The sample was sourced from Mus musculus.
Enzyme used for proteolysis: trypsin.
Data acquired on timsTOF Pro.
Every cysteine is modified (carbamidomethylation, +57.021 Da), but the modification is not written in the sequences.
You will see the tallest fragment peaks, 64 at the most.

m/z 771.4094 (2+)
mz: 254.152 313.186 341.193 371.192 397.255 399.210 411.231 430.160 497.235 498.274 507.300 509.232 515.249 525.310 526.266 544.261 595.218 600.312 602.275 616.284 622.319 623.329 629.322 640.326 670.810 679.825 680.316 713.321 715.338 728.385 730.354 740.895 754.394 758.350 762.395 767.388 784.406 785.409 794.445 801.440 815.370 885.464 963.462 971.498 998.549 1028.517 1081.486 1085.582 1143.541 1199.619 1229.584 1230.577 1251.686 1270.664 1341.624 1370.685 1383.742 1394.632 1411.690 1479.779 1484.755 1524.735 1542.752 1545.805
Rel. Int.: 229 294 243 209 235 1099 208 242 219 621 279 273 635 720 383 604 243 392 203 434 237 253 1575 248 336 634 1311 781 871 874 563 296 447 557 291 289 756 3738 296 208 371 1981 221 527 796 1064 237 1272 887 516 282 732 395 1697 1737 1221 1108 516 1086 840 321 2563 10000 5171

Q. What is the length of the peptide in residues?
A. The peptide is 14 residues long.

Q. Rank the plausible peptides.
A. GTIANSLTCVQLHK, 0.99

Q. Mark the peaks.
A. [(254.15, "b3-H2O"), (397.26, "y3"), (507.30, "y4-H2O"), (525.31, "y4"), (526.27, "b6-H2O"), (600.31, "y10++"), (640.33, "b7-NH3"), (762.40, "precursor-H2O++"), (767.39, "y6-NH3"), (784.41, "y6"), (885.46, "y7"), (998.55, "y8"), (1085.58, "y9"), (1199.62, "y10"), (1270.66, "y11"), (1383.74, "y12")]

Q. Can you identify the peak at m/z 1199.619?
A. The identity of the m/z 1199.619 peak is y10: the last 10 residues (NSLTCVQLHK), charge 1+.

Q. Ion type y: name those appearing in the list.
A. y3, y4, y6, y7, y8, y9, y10, y11 and y12.